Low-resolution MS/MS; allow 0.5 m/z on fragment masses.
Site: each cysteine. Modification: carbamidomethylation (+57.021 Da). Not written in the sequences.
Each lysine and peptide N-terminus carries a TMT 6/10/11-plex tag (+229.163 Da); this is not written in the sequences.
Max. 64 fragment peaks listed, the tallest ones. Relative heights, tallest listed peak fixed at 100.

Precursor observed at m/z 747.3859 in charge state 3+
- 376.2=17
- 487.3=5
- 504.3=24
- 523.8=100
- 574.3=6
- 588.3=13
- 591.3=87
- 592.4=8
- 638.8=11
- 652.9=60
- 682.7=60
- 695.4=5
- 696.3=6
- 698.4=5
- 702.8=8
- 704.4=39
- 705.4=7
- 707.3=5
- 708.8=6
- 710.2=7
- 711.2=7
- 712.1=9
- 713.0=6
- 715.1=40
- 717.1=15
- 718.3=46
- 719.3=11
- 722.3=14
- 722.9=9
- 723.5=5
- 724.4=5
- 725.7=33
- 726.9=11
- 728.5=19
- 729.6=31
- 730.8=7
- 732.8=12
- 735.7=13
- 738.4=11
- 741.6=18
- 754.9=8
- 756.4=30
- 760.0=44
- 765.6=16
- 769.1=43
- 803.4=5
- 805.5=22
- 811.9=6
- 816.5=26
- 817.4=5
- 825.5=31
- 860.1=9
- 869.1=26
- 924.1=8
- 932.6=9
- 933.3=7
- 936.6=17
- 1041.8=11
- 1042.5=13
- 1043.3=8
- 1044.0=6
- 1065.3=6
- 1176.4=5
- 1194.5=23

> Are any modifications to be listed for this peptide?
No modifications to list.

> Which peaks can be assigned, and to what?
376.2 -> y1 +K | 504.3 -> y2 +Q | 591.3 -> y3 +S | 704.4 -> y4 +I | 805.5 -> y5 +T | 1194.5 -> y8 +EEM | 523.8 -> b8^2 | 588.3 -> b9^2 +E | 652.9 -> b10^2 +E | 718.3 -> b11^2 +M | 769.1 -> b12^2 +T | 825.5 -> b13^2 +I | 869.1 -> b14^2 +S | 487.3 -> y2-NH3 | 574.3 -> y3-NH3 | 760.0 -> b12-H2O^2 | 816.5 -> b13-H2O^2 | 741.6 -> precursor-H2O^3 | 592.4 -> y3+i | 705.4 -> y4+i

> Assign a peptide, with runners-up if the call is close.
GRVGACTDEEMTISQK (prob. 0.99)

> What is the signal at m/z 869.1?
The ion observed at m/z 869.1 is b14^2. It represents the first 14 residues (GRVGACTDEEMTIS), charge 2+.

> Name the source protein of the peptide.
Exosome complex component RRP43 (RRP43, P25359), residues 139 to 154.